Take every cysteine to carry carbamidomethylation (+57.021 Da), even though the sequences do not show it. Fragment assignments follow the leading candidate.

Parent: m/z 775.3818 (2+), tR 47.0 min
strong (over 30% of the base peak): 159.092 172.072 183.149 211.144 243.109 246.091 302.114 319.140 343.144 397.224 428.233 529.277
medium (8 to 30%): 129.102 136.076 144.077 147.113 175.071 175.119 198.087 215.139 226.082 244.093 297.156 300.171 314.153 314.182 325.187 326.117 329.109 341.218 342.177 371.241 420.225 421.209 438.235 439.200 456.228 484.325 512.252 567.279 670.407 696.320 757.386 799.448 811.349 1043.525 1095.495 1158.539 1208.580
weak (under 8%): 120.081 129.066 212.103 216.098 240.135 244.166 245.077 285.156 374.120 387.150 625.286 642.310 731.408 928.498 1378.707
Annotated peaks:
147.113: y1 +K
438.235: y3 +QY
567.279: y4 +E
696.320: y5 +E
811.349: y6 +D
1095.495: y9 +GNL
1208.580: y10 +I
172.072: b1 +[+43.0058]-Q
243.109: b2 +A
342.177: b3 +V
129.102: y1-H2O
420.225: y3-H2O
421.209: y3-NH3
226.082: b2-NH3
144.077: a1
314.182: a3
285.156: int. IGN
341.218: int. AVIG
374.120: int. DEE
387.150: int. EEQ
136.076: imm. Y
Peptide matches:
1) [+43.0058]-QAVIGNLDEEQYK - secure
Molecular formula: C66H104N18O25
Calculated monoisotopic mass: 1548.7420 Da
Error: +4.5 ppm
Explained intensity: 33%
Protein match: Uncharacterized protein KIAA0513 (KIAA0513, O60268)
Residues: 387-399
Precursor neutral mass: 1548.749 Da
Residues whose order the peaks leave open: G5-L7, Q11-Y12

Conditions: Sample origin: Homo sapiens. Digestion of the proteins employed trypsin. The technique used to fragment the peptides was HCD.